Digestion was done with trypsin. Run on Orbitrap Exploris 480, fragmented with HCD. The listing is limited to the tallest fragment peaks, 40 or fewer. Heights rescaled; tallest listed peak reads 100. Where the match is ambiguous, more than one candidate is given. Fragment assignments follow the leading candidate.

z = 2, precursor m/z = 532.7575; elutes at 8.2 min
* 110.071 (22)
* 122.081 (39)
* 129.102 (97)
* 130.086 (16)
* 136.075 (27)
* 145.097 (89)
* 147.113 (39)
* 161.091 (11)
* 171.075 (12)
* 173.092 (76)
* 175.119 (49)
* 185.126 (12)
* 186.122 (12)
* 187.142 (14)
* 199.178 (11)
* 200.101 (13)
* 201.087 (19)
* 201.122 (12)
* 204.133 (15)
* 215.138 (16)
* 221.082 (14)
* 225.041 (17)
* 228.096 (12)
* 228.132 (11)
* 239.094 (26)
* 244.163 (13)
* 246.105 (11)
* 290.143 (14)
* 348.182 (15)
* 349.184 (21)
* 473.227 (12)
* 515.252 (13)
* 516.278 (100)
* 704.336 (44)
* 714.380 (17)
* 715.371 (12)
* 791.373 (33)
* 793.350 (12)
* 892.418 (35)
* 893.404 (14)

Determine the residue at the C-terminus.
That is lysine (K).

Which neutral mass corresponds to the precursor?
Result 1063.500 Da; calc: (m/z − 1.00728) × 2.

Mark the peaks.
516.278 -> y6, 129.102 -> y1-H2O, 145.097 -> a2, 173.092 -> b2, 704.336 -> y8, 147.113 -> y1, 892.418 -> y10, 791.373 -> y9, 130.086 -> y1-NH3, 204.133 -> y2, 348.182 -> y4, 186.122 -> y2-H2O, 473.227 -> y11-H2O++

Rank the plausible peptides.
TATSGMPAGSGK
Conf.: confident, 99%

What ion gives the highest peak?
The signal at m/z 516.278 is annotated y6: the last 6 residues (PAGSGK), charge 1+.

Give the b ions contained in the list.
b2.